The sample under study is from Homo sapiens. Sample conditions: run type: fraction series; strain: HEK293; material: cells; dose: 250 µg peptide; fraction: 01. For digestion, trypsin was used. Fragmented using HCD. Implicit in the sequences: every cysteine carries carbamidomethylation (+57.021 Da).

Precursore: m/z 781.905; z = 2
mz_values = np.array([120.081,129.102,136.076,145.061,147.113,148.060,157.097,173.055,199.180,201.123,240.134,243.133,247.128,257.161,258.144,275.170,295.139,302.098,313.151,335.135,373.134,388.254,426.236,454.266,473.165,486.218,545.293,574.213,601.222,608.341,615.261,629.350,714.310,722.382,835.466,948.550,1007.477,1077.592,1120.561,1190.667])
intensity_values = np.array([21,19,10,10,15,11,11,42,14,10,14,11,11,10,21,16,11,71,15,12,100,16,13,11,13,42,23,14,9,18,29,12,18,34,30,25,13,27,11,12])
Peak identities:
  147.113 y(1) +K
  275.170 y(2) +Q
  388.254 y(3) +I
  608.341 y(5) +GY
  722.382 y(6) +N
  835.466 y(7) +I
  948.550 y(8) +L
  1077.592 y(9) +E
  1190.667 y(10) +L
  173.055 b(1) +(carb)-E
  302.098 b(2) +E
  373.134 b(3) +A
  486.218 b(4) +L
  615.261 b(5) +E
  129.102 y(1)-H2O
  257.161 y(2)-H2O
  258.144 y(2)-NH3
  145.061 a(1)
  243.133 internal-LE
  335.135 internal-NGY
  136.076 imm. Y
Candidate sequences: {"(carb)-EEALELINGYIQK": "high, 99%"}
Mods: carbamylation on the N-terminus
Explained intensity: 69%
Residues whose order the peaks leave open: G9-Y10